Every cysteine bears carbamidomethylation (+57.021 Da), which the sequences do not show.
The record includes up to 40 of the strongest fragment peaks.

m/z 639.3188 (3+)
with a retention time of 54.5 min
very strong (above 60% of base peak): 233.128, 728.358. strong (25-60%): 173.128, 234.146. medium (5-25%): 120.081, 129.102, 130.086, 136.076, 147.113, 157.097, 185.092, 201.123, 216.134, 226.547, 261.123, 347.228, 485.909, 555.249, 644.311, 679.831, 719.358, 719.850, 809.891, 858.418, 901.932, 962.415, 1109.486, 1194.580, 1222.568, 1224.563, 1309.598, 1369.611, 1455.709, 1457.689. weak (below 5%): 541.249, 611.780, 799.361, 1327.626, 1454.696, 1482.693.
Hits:
#1 ISPYPATERDEYFISK (firm)
Formula: C88H130N20O28
Error: -0.9 ppm
Share of listed intensity explained: 78%
Bond coverage: 9 of 15
Protein: DNA mismatch repair protein MutL (Ferpe_1971, H9UES6)
Location: 322-337
Taxon: Fervidobacterium pennivorans
Fragment ions: y1+ +K (147.11) | y2+ +S (234.15) | y3+ +I (347.23) | y10++ (644.31) | y11++ +A (679.83) | y12+ +P (1455.71) | y12++ (728.36) | y13++ +Y (809.89) | y14++ +P (858.42) | y15++ +S (901.93) | b2+ +IS (201.12) | y1-H2O+ (129.10) | y1-NH3+ (130.09) | y2-H2O+ (216.13) | y12-H2O++ (719.36) | y12-NH3++ (719.85) | a2+ (173.13) | internal-SP-CO (157.10) | internal-SP (185.09) | internal-PY-CO (233.13) | internal-PY (261.12) | imm. F (120.08) | imm. Y (136.08)

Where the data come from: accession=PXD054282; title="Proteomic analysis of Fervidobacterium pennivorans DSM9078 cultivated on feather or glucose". In terms of species, the sample is from Fervidobacterium pennivorans DSM 9078. Recorded for this sample: strain: DSM 9078; genome: CP003260. Digestion was done with trypsin. Acquisition was done on Orbitrap Exploris 480.